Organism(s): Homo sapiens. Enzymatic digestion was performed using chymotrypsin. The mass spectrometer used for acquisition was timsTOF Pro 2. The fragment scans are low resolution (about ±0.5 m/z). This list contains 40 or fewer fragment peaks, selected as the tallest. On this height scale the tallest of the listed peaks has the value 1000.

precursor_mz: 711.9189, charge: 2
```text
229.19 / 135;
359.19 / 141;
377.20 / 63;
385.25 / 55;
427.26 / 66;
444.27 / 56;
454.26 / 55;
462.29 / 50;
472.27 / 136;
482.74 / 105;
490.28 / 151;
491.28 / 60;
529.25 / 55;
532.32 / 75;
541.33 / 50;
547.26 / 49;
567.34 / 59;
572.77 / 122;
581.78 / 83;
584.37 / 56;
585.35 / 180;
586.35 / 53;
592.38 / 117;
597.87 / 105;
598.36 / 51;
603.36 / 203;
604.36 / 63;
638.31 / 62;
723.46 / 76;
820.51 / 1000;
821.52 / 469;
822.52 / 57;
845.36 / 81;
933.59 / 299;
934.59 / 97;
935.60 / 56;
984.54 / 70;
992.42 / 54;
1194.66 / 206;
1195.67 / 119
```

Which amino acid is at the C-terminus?
L/I (leucine or isoleucine).

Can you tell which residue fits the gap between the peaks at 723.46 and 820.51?
Observed difference: 97.05. Matching residue: proline (P). Residue mass: 97.05.

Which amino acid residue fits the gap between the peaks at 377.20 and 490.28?
The separation is 113.08, consistent with leucine or isoleucine (L/I) at residue mass 113.08.

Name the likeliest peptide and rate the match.
SSTTLLPRQPLPL - 99%

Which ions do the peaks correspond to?
229.19: y2, 359.19: b4-H2O, 377.20: b4, 462.29: a5, 472.27: b5-H2O, 490.28: b5, 491.28: b5+i, 541.33: b10^2, 567.34: y5, 585.35: b6-H2O, 597.87: b11^2, 603.36: b6, 604.36: b6+i, 723.46: y6, 820.51: y7, 821.52: y7+i, 933.59: y8, 934.59: y8+i, 984.54: b9, 1194.66: b11, 1195.67: b11+i